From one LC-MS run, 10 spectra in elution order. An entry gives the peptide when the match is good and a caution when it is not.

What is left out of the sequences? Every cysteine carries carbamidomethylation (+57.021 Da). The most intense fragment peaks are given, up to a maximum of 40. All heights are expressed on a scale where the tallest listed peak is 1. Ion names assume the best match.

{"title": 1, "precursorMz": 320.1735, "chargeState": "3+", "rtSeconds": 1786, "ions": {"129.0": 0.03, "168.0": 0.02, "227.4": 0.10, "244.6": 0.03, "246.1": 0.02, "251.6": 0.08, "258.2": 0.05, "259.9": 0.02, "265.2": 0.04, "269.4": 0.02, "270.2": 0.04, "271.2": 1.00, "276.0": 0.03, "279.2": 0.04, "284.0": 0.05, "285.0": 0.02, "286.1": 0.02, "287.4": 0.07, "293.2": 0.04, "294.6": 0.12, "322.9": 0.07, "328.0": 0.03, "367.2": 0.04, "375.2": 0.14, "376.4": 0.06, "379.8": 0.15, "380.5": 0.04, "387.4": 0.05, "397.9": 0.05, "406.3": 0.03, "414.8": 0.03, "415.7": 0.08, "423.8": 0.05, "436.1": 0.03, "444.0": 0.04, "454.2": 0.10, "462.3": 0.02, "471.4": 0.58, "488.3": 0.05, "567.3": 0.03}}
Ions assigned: y3 +ARE at 375.2, y4 +L at 488.3, b4 at 471.4, b7+++ +LAR at 271.2, b4-NH3 at 454.2
Proposed peptides:
1. QGERLARE	firm, 99%
From protein: Cell division control protein 42 homolog (cdc42, Q01112)
Position in protein: 141-148

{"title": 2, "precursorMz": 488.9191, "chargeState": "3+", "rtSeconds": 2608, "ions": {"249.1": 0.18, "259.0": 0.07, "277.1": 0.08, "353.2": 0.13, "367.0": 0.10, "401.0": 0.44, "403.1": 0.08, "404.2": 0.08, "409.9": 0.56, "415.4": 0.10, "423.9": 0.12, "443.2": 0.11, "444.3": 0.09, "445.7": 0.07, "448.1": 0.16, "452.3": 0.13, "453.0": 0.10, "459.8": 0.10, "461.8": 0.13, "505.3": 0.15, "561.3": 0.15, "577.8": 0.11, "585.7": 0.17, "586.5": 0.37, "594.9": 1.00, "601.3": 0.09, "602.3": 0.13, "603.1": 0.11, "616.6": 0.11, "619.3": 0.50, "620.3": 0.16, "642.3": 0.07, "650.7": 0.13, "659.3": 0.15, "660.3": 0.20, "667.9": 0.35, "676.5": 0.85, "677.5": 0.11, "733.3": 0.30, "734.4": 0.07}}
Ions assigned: y3 +KQE at 404.2, y4 +T at 505.3, y5 +N at 619.3, y8++ +DAL at 459.8, y10++ +NR at 594.9, y11++ +Y at 676.5, b2 +IY at 277.1, b6 at 733.3, b7++ +L at 423.9, b11++ at 659.3, y5-H2O at 601.3, y5-NH3 at 602.3, a2 at 249.1, y6++ or b6++ at 367.0, y5 isotope at 620.3, b6 isotope at 734.4
Proposed peptides:
1. IYNRDALNTKQE	firm, 99%
From protein: GRIP and coiled-coil domain-containing protein C365.11 (SPBC365.11, Q9Y7X7)
Position in protein: 113-124

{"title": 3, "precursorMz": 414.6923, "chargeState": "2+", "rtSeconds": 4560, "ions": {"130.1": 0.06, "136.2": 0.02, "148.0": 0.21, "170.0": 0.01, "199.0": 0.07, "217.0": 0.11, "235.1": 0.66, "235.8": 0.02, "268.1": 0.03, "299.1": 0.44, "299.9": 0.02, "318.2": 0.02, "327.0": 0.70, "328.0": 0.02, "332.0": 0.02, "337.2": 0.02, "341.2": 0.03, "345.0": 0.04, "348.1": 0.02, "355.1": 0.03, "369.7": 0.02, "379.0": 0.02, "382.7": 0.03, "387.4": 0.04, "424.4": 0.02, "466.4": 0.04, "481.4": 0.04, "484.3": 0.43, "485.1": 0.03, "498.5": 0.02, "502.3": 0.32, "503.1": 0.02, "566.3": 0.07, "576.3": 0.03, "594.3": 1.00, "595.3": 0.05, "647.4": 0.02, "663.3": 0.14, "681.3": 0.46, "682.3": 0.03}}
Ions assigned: y1 +E at 148.0, y2 +S at 235.1, y3 +L at 348.1, y5 +PG at 502.3, b2 +YY at 327.0, b5 +PGL at 594.3, b6 +S at 681.3, y1-H2O at 130.1, y2-H2O at 217.0, b5-H2O at 576.3, b6-H2O at 663.3, a2 at 299.1, a5 at 566.3, y5 isotope at 503.1, b5 isotope at 595.3, b6 isotope at 682.3
Proposed peptides:
1. YYPGLSE	firm, 99%
From protein: Probable pyruvate decarboxylase Pdc101 (pdc101, Q92345)
Position in protein: 44-50

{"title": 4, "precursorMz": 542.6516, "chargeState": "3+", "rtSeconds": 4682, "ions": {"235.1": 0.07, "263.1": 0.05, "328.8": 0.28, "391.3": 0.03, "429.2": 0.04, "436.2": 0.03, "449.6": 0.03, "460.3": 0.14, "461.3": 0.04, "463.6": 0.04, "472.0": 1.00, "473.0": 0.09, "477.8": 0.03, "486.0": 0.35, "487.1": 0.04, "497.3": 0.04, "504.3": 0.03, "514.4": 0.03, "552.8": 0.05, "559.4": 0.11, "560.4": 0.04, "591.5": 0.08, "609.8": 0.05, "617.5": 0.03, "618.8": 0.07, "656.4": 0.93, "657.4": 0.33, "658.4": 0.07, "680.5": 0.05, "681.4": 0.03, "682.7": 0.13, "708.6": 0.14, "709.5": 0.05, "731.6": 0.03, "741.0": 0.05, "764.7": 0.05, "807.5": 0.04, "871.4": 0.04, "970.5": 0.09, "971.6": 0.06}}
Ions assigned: -
Proposed peptides: unidentified

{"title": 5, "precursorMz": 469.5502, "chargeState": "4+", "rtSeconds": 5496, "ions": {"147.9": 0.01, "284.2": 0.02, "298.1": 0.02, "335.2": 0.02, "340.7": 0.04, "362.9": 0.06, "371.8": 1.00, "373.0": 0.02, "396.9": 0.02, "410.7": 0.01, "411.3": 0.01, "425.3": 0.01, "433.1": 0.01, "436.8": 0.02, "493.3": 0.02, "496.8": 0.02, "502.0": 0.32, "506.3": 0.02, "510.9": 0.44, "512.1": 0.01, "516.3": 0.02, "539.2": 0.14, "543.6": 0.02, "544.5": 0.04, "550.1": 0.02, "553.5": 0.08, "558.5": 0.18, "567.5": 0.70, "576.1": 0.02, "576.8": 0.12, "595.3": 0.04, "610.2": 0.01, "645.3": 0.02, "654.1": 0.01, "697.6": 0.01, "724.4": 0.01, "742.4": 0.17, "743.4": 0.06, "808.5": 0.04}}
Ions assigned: y5 at 645.3, y6 +P at 742.4, y6++ at 371.8, b9++ at 510.9, b10++ +I at 567.5, b14+++ at 539.2, b15+++ +L at 576.8, b9-H2O++ at 502.0, b10-H2O++ at 558.5, y6 isotope at 743.4
Proposed peptides:
1. LKRVLPIISIPERVLE	firm, 99%
From protein: NADP-specific glutamate dehydrogenase (gdh1, P78804)
Position in protein: 32-47

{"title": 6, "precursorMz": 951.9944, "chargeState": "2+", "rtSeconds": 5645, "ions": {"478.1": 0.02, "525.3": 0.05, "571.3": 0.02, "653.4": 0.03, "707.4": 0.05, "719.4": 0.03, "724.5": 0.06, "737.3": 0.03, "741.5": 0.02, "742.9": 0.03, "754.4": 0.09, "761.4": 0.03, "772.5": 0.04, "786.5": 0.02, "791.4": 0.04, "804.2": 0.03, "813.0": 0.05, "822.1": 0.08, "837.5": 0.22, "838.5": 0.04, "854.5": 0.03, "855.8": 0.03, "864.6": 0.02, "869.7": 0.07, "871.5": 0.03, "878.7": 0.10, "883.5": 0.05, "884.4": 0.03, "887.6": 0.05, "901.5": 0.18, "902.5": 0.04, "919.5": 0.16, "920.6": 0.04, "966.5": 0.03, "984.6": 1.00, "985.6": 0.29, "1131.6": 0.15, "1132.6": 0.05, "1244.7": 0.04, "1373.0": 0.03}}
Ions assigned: y8 at 887.6, y9 +P at 984.6, y10 +F at 1131.6, y11 +L at 1244.7, b9 at 919.5, b16++ at 822.1, b17++ +I at 878.7, y5-NH3 at 571.3, y9-H2O at 966.5, b8-H2O at 754.4, b9-H2O at 901.5, b9 isotope at 920.6, y9 isotope at 985.6, y10 isotope at 1132.6
Proposed peptides:
1. SAGDSIQLFPPTTKQAIE	good, 90%
From protein: Zuotin (zuo1, Q9Y7I8)
Position in protein: 2-19

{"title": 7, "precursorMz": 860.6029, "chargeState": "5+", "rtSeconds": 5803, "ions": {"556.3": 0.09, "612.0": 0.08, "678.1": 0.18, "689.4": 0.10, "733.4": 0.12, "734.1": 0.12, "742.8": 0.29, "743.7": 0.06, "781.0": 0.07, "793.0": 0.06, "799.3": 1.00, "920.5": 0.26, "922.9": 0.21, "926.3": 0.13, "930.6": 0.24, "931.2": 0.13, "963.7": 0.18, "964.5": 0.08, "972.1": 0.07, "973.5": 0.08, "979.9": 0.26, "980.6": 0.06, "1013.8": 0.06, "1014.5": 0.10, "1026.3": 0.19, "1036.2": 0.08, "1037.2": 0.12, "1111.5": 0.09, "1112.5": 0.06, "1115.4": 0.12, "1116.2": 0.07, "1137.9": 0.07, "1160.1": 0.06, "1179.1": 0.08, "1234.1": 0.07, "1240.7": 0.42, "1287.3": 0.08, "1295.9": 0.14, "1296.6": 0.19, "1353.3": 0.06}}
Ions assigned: y6 at 689.4, y9 +GMH at 1014.5, y10 +P at 1111.5, y10++ at 556.3, y11 +E at 1240.7, y14++ +IEN at 799.3, y17++ +SEI at 963.7, y20++ +SDT at 1115.4, b17++ at 922.9, b18++ +V at 972.1, b19++ +Q at 1036.2, b24++ at 1295.9, y12++ or b13-H2O++ at 678.1, y10 isotope at 1112.5
Proposed peptides:
1. AQGEPVPVEQVTHLQDDVQSDTSEIIENEPGMHPHVHAE	good, 90%
From protein: Probable sphingolipid long chain base-responsive protein pil1 (pil1, O74960)
Position in protein: 291-329

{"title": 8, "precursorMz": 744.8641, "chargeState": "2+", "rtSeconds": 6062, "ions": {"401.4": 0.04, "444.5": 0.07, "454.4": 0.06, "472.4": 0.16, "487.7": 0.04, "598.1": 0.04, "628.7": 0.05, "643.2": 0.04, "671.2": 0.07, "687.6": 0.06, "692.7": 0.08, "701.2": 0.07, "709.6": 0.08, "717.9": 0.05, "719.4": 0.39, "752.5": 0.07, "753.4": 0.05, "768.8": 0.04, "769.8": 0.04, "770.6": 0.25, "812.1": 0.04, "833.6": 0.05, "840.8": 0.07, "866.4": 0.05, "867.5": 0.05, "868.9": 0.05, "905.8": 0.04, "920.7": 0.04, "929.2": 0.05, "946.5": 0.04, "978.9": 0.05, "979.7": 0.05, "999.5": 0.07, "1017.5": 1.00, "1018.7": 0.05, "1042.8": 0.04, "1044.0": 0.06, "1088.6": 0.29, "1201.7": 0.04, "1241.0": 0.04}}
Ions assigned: y6 at 719.4, y7 +N at 833.6, y9 +PS at 1017.5, y10 +A at 1088.6, y11 +L at 1201.7, b4 at 401.4, b5 +A at 472.4, b8 +PSN at 770.6, b9 +P at 867.5, y9-H2O at 999.5, b5-H2O at 454.4, b8-H2O at 752.5, b10-H2O at 946.5, a5 at 444.5, y9 isotope at 1018.7
Proposed peptides:
1. SSILAPSNPPFETE	firm, 99%
From protein: Pre-rRNA-processing protein rix1 (rix1, P87243)
Position in protein: 624-637

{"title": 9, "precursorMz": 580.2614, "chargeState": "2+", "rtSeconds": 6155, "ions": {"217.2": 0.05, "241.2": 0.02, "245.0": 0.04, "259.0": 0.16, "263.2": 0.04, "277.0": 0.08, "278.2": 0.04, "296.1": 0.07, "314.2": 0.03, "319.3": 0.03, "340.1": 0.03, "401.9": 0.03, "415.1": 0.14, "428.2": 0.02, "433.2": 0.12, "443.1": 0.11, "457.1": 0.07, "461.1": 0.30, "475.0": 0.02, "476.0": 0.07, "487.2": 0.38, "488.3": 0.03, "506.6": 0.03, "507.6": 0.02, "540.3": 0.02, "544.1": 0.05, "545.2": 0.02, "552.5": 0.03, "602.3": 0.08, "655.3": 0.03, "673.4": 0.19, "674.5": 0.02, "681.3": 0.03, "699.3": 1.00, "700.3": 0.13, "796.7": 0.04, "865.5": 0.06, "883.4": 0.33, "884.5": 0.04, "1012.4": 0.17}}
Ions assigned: y2 +EE at 277.0, y4 +PI at 487.2, y5 +D at 602.3, y6 +P at 699.3, b2 +ES at 217.2, b3 +P at 314.2, b4 +F at 461.1, b6 +PD at 673.4, b8 +PI at 883.4, b9 +E at 1012.4, y2-H2O at 259.0, y6-H2O at 681.3, b3-H2O at 296.1, b4-H2O at 443.1, b5-H2O at 540.3, b6-H2O at 655.3, a4 at 433.2, y4 isotope at 488.3, b6 isotope at 674.5, y6 isotope at 700.3, b8 isotope at 884.5
Proposed peptides:
1. ESPFPDPIEE	firm, 99%
From protein: Pyruvate dehydrogenase E1 component subunit alpha, mitochondrial (pda1, Q10489)
Position in protein: 372-381

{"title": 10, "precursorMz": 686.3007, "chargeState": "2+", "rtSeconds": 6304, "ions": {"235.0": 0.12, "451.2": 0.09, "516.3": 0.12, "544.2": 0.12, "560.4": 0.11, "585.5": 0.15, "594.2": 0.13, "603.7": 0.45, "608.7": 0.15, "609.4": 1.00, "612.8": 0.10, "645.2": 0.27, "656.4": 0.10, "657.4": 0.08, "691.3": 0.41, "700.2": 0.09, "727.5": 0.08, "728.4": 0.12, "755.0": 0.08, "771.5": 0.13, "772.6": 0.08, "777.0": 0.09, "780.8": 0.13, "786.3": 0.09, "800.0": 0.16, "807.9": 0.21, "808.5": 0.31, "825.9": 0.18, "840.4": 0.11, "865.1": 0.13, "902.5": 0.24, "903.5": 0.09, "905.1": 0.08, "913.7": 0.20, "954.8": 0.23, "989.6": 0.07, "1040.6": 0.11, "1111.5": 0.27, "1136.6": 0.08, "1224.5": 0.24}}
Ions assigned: y5 at 594.2, y6 +P at 691.3, b4 at 451.2, b10 at 1111.5, b11 +L at 1224.5
Proposed peptides:
1. TFSDTEPDFALE	good, 90%
From protein: 2-isopropylmalate synthase (leu3, O59736)
Position in protein: 196-207

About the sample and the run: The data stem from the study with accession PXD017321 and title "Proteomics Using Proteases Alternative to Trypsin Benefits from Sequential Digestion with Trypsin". Sampled organism(s): Schizosaccharomyces pombe OY26. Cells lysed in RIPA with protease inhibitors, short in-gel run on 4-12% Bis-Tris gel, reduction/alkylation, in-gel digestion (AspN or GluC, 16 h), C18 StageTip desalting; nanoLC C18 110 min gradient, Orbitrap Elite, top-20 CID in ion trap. Recorded for this sample: strain: oy26; material: whole cell lysate; extract: in-gel digest with GluC. Digestion of the proteins employed Glu-C. The peptide ions were fragmented by CID; the mass spectrometer was LTQ Orbitrap Elite. Fragment masses are of low resolution, good to about 0.5 m/z.